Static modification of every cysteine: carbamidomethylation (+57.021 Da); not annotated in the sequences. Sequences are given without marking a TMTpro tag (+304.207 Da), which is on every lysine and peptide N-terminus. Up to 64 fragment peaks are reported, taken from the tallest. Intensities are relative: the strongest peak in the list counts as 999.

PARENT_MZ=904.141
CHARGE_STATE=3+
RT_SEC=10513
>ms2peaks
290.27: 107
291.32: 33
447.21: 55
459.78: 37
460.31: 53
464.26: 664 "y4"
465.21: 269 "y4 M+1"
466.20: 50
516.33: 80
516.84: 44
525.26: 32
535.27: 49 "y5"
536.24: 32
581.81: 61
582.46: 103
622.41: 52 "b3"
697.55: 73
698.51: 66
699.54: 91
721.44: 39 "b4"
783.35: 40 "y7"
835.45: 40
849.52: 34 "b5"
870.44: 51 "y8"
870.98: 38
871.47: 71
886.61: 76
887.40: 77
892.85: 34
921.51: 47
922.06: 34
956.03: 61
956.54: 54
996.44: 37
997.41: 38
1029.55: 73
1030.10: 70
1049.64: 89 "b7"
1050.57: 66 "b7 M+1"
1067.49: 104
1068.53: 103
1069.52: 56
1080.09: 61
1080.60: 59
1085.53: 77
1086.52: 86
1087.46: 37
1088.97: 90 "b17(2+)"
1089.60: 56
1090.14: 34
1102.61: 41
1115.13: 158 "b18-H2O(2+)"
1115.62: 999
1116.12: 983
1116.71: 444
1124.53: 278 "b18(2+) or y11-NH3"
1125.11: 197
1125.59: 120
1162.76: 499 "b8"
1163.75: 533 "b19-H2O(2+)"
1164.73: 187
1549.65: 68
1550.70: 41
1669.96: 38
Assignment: GIFVQSLIPFYVATSM[+15.9949]TAPSNF
ID confidence: good, 90%
Modifications: oxidation on M16; Monoisotopic mass: 2709.4049 Da; Intensity explained: 35%; Backbone bonds with an ion: 9 of 21; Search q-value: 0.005; Protein's organism: Homo sapiens; Neutral mass: 2709.401 Da; Peptide ends: one end was not made by the enzyme; Order taken from the database: G1-F3, S6-L7, P9-T14, M16-T17, P19-F22

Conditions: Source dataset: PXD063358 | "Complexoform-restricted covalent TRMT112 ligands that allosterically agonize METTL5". Sampled organism(s): Homo sapiens. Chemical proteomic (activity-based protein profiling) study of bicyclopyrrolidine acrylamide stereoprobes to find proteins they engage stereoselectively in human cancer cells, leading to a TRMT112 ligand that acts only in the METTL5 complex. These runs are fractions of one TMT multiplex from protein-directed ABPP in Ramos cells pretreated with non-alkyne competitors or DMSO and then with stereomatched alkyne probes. Sample details: strain: Ramos; material: cells; extract: streptavidin enrichment of probe-labelled proteins (protein-directed ABPP); method: TMT multiplex, MS3, Orbitrap; multiplexed conditions: DMSO or competitors FWG-1A, FWG-1B, FWG-2A, FWG-2B (50 µM, 3 h) followed by alkyne probes FWG-3A, FWG-3B, FWG-4A, FWG-4B (10 µM, 1 h); fraction: 03. Digestion enzyme: trypsin. MS/MS fragmentation: CID. MS2 resolution: low (0.5 m/z tolerance).